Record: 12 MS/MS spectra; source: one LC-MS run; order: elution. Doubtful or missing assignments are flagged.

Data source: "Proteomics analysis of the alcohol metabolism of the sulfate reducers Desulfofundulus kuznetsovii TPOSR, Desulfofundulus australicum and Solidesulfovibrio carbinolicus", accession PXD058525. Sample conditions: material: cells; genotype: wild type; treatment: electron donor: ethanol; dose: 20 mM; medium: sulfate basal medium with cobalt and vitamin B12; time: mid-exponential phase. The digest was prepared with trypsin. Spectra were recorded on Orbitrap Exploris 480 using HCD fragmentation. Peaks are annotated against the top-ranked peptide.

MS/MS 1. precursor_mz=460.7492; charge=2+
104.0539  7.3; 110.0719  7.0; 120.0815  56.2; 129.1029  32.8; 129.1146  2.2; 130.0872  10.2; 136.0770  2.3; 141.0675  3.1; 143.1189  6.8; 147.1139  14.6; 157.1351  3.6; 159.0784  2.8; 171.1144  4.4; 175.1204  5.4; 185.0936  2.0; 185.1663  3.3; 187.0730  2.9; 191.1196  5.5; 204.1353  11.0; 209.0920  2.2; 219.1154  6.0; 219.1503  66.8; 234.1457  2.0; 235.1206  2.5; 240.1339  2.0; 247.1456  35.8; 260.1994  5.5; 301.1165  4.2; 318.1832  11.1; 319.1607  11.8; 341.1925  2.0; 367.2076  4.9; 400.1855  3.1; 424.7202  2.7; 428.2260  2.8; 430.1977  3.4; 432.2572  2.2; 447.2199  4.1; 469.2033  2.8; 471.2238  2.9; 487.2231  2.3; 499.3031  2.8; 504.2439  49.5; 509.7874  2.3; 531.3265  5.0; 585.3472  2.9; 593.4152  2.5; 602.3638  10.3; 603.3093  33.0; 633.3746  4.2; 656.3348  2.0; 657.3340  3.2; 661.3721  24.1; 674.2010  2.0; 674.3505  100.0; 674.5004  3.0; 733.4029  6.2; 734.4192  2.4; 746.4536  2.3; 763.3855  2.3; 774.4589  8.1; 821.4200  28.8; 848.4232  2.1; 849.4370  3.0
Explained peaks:
147.11,y1
204.14,y2
319.16,y3
447.22,y4
504.24,y5
603.31,y6
674.35,y7
821.42,y8
247.15,b2
318.18,b3
129.10,y1-H2O
130.09,y1-NH3
430.20,y4-NH3
656.33,y7-H2O
219.15,a2
143.12,internal AV-CO
171.11,internal AV
191.12,internal FA-CO
219.12,internal FA
301.12,internal GQD
400.19,internal VGQD
120.08,imm F
Rank 1: VFAVGQDGK, 0.99
Modified residues: none | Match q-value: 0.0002 | From protein: Ferredoxin (C3Y92_08650, A0A4P6HMS7) | Neutral mass: 919.484 Da

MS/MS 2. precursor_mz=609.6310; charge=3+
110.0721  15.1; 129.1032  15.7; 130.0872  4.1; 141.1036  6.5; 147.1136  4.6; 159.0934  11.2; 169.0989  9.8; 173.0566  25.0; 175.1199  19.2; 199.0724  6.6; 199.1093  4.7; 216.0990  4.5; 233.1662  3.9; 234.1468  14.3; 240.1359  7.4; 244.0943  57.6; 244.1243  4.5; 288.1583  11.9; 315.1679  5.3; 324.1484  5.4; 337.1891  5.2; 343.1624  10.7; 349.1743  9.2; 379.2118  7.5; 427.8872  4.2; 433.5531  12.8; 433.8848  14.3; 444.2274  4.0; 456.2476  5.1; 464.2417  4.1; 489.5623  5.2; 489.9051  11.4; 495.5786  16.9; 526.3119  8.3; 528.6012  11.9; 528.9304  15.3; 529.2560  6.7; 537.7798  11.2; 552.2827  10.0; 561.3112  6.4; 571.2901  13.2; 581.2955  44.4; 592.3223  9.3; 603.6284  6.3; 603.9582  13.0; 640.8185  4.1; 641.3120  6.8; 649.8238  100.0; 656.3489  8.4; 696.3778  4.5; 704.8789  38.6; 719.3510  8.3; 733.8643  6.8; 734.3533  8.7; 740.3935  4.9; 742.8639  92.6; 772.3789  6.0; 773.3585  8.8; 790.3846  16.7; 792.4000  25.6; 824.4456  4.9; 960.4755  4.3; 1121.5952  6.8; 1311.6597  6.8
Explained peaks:
175.12,y1
526.31,y4
456.25,y8++
537.78,y9++
581.30,y10++
649.82,y11++
742.86,y12++
792.40,y13++
528.60,y13+++
552.28,y14+++
571.29,y15+++
173.06,b2
244.09,b3
343.16,b4
640.82,y11-H2O++
641.31,y11-NH3++
733.86,y12-H2O++
734.35,y12-NH3++
216.10,a3
315.17,a4
603.63,precursor-H2O+++
603.96,precursor-NH3+++
324.15,internal WH
110.07,imm H
159.09,imm W
528.93,y13+++ isotope
Rank 1: DGAVWHSYGGRDTLHR, 0.99
Modified residues: none | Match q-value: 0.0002 | From protein: Lipoprotein (C3Y92_00940, A0A4P6HXA6) | Neutral mass: 1825.871 Da
Likely also present: QLHPENAPAAPPAAAKDAAKEAPTA (4+, m/z 610.07): y3 288.16, b3 379.21, b6 719.35, b7 790.38

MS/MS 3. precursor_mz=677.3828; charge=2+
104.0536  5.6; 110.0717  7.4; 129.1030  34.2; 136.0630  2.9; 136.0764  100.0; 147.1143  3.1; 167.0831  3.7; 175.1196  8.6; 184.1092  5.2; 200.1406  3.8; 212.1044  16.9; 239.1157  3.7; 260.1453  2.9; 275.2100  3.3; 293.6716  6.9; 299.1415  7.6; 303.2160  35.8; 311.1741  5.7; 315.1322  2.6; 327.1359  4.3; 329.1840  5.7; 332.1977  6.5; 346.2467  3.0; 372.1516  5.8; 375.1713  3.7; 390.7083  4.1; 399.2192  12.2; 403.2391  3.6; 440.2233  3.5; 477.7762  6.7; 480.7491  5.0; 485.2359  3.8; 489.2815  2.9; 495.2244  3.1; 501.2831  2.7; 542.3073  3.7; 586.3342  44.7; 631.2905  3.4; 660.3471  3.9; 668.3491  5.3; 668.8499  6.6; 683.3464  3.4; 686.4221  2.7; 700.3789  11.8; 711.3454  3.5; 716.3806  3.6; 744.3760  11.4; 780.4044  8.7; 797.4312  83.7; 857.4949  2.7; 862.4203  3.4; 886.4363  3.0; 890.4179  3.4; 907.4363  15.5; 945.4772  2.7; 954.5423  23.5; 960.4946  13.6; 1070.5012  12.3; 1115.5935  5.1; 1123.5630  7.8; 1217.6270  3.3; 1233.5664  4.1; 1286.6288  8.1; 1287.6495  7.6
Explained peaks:
147.11,y1
686.42,y8
857.49,y10
954.54,y11
477.78,y11++
329.18,b3
668.35,b7
129.10,y1-H2O
311.17,b3-H2O
Rank 1: LTNAPGNGAAIGGLK, 0.90
Modified residues: none | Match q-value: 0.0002 | From protein: Phosphoglucomutase, alpha-D-glucose phosphate-specific (C3Y92_11715, A0A4P6HP44) | Neutral mass: 1352.751 Da
Likely also present: MKDAQGIYYYPNPADKR (3+, m/z 677.34): y1 175.12, b2 260.15, y2 303.22, b3 375.17, y4 489.28, y5 586.33, b6 631.29, y6 700.38, b7 744.38, y7 797.43, b8 907.44, y8 960.49, b9 1070.50, y9 1123.56, b10 1233.57, y10 1286.63

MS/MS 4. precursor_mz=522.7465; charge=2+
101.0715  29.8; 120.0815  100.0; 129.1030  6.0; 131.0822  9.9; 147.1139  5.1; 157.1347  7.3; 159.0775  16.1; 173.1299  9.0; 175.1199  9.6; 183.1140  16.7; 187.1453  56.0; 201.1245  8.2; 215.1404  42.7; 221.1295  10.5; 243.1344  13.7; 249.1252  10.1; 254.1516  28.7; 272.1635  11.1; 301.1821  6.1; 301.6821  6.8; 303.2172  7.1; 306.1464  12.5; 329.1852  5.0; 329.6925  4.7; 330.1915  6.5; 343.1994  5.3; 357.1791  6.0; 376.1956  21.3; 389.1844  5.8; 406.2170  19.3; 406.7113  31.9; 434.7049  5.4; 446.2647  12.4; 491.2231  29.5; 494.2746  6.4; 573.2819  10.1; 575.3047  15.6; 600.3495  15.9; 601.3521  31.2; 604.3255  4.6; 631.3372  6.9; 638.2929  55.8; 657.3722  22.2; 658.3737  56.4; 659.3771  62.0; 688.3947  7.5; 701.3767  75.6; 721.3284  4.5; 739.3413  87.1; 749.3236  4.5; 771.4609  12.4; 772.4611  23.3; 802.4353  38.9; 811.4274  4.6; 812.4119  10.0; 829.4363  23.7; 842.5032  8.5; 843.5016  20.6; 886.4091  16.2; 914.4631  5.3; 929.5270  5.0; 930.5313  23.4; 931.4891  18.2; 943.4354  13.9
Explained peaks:
175.12,y1
376.20,y3
491.22,y4
638.29,y5
739.34,y6
886.41,y7
943.44,y8
159.08,b2
306.15,b3
721.33,y6-H2O
434.70,y7-H2O++
389.18,b4-H2O
131.08,a2
120.08,imm F
Rank 1: TGFTFDSNR, 0.99
Modified residues: none | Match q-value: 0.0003 | From protein: Lon protease (lon, A0A4P6HRY7) | Neutral mass: 1043.478 Da

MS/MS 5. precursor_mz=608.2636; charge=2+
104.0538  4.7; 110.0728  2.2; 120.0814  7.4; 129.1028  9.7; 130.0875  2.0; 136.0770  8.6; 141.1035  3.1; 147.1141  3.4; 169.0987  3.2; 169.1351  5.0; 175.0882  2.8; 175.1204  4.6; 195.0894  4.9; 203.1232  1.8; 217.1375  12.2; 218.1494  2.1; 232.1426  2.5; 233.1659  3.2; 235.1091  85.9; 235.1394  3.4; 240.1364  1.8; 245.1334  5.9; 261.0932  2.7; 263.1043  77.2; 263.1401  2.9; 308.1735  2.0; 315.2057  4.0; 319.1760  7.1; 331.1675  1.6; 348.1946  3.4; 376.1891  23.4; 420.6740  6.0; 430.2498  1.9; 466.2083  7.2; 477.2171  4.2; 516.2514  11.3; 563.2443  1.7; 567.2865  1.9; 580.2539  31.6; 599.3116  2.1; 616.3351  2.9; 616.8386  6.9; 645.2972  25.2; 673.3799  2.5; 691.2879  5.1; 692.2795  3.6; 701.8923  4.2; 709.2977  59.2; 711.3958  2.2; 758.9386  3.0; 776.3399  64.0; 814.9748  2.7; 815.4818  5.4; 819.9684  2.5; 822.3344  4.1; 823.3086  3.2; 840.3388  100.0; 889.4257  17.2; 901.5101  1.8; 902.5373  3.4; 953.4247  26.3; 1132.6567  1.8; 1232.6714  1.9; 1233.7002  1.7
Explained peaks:
175.12,y1
232.14,y2
319.18,y3
466.21,y4
580.25,y5
709.30,y6
840.34,y7
420.67,y7++
953.42,y8
477.22,y8++
263.10,b2
376.19,b3
645.30,y6-CH4SO
691.29,y6-H2O
776.34,y7-CH4SO
822.33,y7-H2O
823.31,y7-NH3
889.43,y8-CH4SO
235.11,a2
348.19,a3
217.14,internal IM-CO
245.13,internal IM
261.09,internal ME
104.05,imm M
120.08,imm F
Rank 1: DFIMENM[+15.9949]SGR, 0.99
Modified residues: oxidation on M7 | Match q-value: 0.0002 | From protein: Ketol-acid reductoisomerase (NADP(+)) (ilvC, A0A4P6I1G9) | Neutral mass: 1214.513 Da

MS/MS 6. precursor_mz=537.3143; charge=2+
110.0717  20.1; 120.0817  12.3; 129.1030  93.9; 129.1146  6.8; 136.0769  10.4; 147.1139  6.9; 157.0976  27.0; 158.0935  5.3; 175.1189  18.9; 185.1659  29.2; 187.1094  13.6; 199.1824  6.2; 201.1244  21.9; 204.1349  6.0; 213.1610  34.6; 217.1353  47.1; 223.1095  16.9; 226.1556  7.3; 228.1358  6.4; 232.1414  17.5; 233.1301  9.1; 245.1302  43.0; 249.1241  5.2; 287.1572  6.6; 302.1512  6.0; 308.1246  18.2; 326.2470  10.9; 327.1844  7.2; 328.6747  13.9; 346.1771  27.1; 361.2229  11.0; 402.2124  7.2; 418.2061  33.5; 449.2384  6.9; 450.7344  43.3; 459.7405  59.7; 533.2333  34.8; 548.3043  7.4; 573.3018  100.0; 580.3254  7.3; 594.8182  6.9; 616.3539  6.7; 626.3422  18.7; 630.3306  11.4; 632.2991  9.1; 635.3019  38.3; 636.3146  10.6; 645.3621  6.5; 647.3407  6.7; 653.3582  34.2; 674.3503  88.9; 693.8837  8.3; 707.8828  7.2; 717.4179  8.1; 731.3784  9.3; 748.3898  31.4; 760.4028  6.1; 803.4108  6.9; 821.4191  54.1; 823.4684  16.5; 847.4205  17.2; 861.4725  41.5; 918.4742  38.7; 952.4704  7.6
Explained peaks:
147.11,y1
204.13,y2
449.24,y5
635.30,y7
748.39,y8
861.47,y9
213.16,b2
326.25,b3
129.10,y1-H2O
187.11,y2-NH3
185.17,a2
Rank 1: VLLLGESGTGK, 0.75; VLILGESGTGK, 0.15
The I/L forms fit the peaks equally well.
Neutral mass: 1072.614 Da
Likely also present: GVPFTPDVSR (2+, m/z 537.79): b2 157.10, y1 175.12, y3 361.22, y5 573.30, y6 674.35, y7 821.42, y8 918.47

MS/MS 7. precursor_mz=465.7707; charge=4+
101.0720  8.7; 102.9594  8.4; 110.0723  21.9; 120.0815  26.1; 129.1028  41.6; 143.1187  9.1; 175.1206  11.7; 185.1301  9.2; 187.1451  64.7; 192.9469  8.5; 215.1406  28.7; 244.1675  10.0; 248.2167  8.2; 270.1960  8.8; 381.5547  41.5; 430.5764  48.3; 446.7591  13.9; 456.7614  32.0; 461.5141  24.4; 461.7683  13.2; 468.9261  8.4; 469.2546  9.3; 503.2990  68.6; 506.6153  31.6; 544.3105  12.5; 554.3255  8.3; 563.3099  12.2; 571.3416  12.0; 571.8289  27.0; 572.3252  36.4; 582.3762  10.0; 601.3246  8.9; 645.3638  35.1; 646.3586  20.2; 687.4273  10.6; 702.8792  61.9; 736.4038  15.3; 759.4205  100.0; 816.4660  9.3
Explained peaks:
175.12,y1
736.40,y6
446.76,y7++
503.30,y8++
571.83,y9++
381.55,y9+++
645.36,y10++
430.58,y10+++
702.88,y11++
759.42,y12++
506.62,y12+++
544.31,y13+++
563.31,y9-NH3++
554.33,b5-NH3
461.51,precursor-NH3++++
187.15,internal TL-CO
215.14,internal TL
270.20,internal LR
110.07,imm H
120.08,imm F
461.77,precursor-NH3++++ isotope
572.33,y9++ isotope
Rank 1: KTLLDFHLRPSYITR, 0.99
Modified residues: none | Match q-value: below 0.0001 | From protein: Short-chain dehydrogenase (C3Y92_01135, A0A4P6HGP2) | Neutral mass: 1859.054 Da

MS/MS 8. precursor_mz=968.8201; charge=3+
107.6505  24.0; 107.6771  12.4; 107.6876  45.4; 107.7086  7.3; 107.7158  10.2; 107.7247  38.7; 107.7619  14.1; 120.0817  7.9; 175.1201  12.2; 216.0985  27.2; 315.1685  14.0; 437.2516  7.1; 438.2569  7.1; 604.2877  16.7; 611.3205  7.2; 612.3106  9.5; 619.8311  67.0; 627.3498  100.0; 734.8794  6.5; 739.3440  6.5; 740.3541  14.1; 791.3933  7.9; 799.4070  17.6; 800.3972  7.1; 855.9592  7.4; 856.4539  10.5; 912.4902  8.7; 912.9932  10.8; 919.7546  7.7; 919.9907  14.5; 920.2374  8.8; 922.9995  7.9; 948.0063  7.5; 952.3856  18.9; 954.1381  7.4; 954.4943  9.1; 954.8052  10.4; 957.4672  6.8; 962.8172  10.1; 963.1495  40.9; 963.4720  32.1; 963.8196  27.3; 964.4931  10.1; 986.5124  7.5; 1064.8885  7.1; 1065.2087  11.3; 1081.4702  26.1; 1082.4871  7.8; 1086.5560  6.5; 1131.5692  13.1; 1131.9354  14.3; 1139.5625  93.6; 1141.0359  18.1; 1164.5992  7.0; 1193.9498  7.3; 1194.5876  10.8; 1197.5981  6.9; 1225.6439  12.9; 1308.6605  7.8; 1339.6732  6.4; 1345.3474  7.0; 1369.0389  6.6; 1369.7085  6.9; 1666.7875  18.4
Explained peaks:
175.12,y1
604.29,y6
1081.47,y10
1666.79,y15
1139.56,y21++
627.35,b5
619.83,b11++
734.88,b13++
799.41,b14++
855.96,b15++
912.49,b16++
1086.56,b19++
611.32,b11-NH3++
962.82,precursor-H2O+++
963.15,precursor-NH3+++
612.31,internal PTRAAD
120.08,imm F
856.45,b15++ isotope
912.99,b16++ isotope
Rank 1: LLREDPTRAADVMELLSFNEGNNSGR, 0.90
Modified residues: none | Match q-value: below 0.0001 | From protein: Pre-heme d1 synthase (ahbC, A0A4V0YR99) | Neutral mass: 2903.438 Da

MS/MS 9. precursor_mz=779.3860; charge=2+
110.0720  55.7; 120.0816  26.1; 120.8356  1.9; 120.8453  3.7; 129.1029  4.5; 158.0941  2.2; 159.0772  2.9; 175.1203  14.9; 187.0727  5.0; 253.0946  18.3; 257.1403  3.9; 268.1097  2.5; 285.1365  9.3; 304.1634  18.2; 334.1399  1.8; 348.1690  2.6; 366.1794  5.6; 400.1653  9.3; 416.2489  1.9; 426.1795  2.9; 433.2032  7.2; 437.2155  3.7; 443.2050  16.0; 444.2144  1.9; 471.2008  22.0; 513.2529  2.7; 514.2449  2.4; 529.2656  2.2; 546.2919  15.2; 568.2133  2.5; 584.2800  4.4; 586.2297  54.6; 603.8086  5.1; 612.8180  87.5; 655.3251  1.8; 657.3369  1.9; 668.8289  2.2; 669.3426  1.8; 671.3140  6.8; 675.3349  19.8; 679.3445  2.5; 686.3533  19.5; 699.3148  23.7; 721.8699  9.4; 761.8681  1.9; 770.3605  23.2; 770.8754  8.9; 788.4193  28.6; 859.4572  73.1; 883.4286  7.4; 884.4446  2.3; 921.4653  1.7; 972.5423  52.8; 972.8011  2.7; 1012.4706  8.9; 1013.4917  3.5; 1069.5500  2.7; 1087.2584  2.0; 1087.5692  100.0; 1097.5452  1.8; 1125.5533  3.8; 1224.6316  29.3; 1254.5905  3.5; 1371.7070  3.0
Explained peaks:
175.12,y1
304.16,y2
433.20,y3
546.29,y4
675.33,y5
788.42,y6
859.46,y7
972.54,y8
1087.57,y9
1224.63,y10
612.82,y10++
1371.71,y11
686.35,y11++
721.87,y12++
187.07,b2
334.14,b3
471.20,b4
586.23,b5
699.31,b6
883.43,b8
1012.47,b9
158.09,y1-NH3
529.27,y4-NH3
1069.55,y9-H2O
603.81,y10-H2O++
568.21,b5-H2O
159.08,a2
443.21,a4
671.31,a6
770.88,precursor-NH3++
253.09,internal HD
257.14,internal FH-CO
285.14,internal FH
366.18,internal HDI
400.17,internal FHD
437.22,internal HDIA
110.07,imm H
120.08,imm F
Rank 1: DAFHDIALEIEER, 0.99
Modified residues: none | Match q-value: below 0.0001 | From protein: Citrate synthase (gltA, A0A4P6HN22) | Neutral mass: 1556.757 Da

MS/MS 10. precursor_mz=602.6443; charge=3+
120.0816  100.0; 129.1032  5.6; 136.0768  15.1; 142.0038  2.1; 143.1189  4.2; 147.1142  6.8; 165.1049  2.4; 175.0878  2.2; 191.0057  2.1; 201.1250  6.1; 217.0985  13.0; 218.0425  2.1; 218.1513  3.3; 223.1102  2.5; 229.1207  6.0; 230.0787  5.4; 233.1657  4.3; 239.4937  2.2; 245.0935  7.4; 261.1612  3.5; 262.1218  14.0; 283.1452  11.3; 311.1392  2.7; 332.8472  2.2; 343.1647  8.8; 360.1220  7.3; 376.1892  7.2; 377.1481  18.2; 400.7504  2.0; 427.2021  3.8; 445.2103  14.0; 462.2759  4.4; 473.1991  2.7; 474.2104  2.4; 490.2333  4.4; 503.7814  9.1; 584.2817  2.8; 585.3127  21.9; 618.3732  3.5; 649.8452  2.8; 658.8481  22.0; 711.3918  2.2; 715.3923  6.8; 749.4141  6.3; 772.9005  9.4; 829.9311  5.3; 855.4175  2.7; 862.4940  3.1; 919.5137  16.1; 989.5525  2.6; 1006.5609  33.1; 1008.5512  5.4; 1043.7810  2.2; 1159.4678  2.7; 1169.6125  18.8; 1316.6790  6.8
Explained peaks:
147.11,y1
218.15,y2
462.28,y4
618.37,y5
749.41,y6
862.49,y7
919.51,y8
1006.56,y9
503.78,y9++
1169.61,y10
585.31,y10++
1316.68,y11
658.85,y11++
715.39,y12++
772.90,y13++
829.93,y14++
262.12,b2
377.15,b3
490.23,b4
129.10,y1-H2O
201.13,y2-NH3
649.85,y11-H2O++
245.09,b2-NH3
360.12,b3-NH3
473.20,b4-NH3
229.12,internal DL
230.08,internal ND
233.17,internal LF-CO
261.16,internal LF
283.15,internal FY-CO
311.14,internal FY
343.16,internal NDL
376.19,internal DLF
120.08,imm F
136.08,imm Y
Rank 1: FNDLFYSGLMRPFAK, 0.99
Modified residues: none | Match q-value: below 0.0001 | From protein: VacJ family lipoprotein (C3Y92_11070, A0A4P6HM92) | Neutral mass: 1804.911 Da

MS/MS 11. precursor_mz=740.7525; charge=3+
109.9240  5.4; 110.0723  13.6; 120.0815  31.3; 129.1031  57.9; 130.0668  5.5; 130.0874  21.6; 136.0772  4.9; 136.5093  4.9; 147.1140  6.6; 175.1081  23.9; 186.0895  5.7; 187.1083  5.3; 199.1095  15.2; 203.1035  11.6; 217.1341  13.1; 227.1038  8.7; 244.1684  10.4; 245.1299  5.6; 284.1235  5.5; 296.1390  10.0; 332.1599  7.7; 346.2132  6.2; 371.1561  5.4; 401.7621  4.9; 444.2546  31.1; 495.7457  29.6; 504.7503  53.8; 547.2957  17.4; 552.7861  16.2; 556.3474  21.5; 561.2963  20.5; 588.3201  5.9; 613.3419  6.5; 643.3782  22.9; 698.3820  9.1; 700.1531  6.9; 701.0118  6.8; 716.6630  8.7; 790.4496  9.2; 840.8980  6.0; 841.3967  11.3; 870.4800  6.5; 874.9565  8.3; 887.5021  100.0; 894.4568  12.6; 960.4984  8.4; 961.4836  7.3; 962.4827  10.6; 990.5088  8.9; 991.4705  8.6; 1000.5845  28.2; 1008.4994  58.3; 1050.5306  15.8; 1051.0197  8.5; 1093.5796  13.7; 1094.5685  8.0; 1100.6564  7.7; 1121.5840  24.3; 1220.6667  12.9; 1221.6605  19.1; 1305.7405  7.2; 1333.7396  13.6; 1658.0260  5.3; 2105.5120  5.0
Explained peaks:
147.11,y1
346.21,y3
556.35,y5
643.38,y6
790.45,y7
887.50,y8
444.25,y8++
1000.58,y9
894.46,b7
1008.50,b8
504.75,b8++
1121.58,b9
561.30,b9++
1220.67,b10
1333.74,b11
129.10,y1-H2O
130.09,y1-NH3
870.48,y8-NH3
991.47,b8-NH3
495.75,b8-H2O++
552.79,b9-NH3++
1093.58,a9
1305.74,a11
186.09,internal AN
217.13,internal PF-CO
245.13,internal PF
332.16,internal PFS
613.34,internal PFSPIA
120.08,imm F
136.08,imm Y
1221.66,b10 isotope
Rank 1: QLDRYFANIVLPFSPIAQK, 0.99
Modified residues: none | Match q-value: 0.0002 | From protein: MBL fold metallo-hydrolase (C3Y92_04040, A0A4P6HJ40) | Neutral mass: 2219.236 Da

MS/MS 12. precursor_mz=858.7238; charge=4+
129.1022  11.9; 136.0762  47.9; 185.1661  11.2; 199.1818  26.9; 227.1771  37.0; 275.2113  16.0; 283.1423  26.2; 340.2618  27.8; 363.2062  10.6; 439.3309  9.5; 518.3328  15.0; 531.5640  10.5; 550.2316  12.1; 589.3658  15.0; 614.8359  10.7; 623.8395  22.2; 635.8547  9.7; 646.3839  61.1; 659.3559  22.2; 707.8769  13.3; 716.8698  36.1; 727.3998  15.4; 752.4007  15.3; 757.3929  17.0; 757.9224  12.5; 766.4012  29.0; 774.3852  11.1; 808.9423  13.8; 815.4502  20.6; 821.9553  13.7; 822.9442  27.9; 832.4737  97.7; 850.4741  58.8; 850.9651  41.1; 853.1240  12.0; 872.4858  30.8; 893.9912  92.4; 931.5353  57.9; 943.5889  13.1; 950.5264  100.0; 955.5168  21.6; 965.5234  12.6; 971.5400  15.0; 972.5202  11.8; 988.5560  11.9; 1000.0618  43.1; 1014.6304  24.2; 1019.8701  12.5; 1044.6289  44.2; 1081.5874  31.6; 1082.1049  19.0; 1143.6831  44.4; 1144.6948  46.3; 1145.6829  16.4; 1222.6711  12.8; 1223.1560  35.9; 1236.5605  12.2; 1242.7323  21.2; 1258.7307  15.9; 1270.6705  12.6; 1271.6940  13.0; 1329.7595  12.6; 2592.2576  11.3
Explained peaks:
275.21,y2
518.33,y4
943.59,y9
1014.63,y10
1143.68,y11
1242.73,y12
821.96,y16++
850.47,y17++
893.99,y18++
950.53,y19++
1000.06,y20++
1081.59,y21++
1222.67,y24++
815.45,y24+++
227.18,b2
340.26,b3
439.33,b4
988.56,b9
1270.67,b12
129.10,y1-H2O
971.54,b9-NH3
199.18,a2
283.14,internal PGQ
136.08,imm Y
1144.69,y11 isotope
Rank 1: ILLVANYNSPGQYVLSGEAEAVEAAAALVKDKK, 0.99
Modified residues: none | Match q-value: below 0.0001 | From protein: Malonyl CoA-acyl carrier protein transacylase (C3Y92_11225, A0A4P6I1T6) | Neutral mass: 3430.866 Da
Likely also present: MLTRPQLDKYADVLVWGLLTSR (3+, m/z 859.14): b6 727.40, y7 832.47, y9 1044.63, y11 1258.73, y12 1329.76